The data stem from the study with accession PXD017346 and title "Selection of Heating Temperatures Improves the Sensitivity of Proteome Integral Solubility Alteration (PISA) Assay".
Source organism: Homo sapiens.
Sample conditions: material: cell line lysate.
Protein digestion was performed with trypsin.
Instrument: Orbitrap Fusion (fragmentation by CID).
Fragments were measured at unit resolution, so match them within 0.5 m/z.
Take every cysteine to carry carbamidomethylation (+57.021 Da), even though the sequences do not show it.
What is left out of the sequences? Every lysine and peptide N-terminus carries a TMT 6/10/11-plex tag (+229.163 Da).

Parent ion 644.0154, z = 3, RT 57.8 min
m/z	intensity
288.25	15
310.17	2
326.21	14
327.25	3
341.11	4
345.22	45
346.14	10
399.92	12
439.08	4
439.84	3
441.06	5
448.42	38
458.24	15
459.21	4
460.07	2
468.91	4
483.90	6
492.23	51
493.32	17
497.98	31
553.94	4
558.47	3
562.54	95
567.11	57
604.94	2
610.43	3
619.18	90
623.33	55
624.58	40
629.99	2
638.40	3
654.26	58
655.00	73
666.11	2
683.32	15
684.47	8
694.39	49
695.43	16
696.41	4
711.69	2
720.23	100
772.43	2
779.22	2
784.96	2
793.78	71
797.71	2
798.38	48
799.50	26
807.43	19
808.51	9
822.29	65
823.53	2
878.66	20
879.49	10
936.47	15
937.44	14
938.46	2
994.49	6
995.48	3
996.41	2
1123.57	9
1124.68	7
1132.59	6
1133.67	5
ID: DLPQDPVELAMFGLR
P(correct): 99%
Next best: -
Calculated monoisotopic mass: 1929.0233 Da; Share of listed intensity explained: 82%; Bond coverage: 10 of 14; Source protein: Evolutionarily conserved signaling intermediate in Toll pathway, mitochondrial (ECSIT, Q9BQ95); Residues: 218-232; Species: Homo sapiens
Matched peaks:
y2 288.25
y3 or b1 345.22
b5++ 399.92
b2 458.24
b2 M+1 459.21
y8++ 468.91
y4 492.23
y4 M+1 493.32
b7++ 497.98
b8++ 562.54
y10++ 567.11
b9++ 619.18
y5 623.33
y11++ 624.58
b10++ 654.26
b4 683.32
b4 M+1 684.47
y6 694.39
y6 M+1 695.43
b11++ 720.23
y14++ or b12++ 793.78
b5 798.38
b5 M+1 799.50
y7 807.43
y7 M+1 808.51
b13++ 822.29
b14++ 878.66
y8 936.47
b7 994.49
b7 M+1 995.48
b8 1123.57
b8 M+1 1124.68
y10 1132.59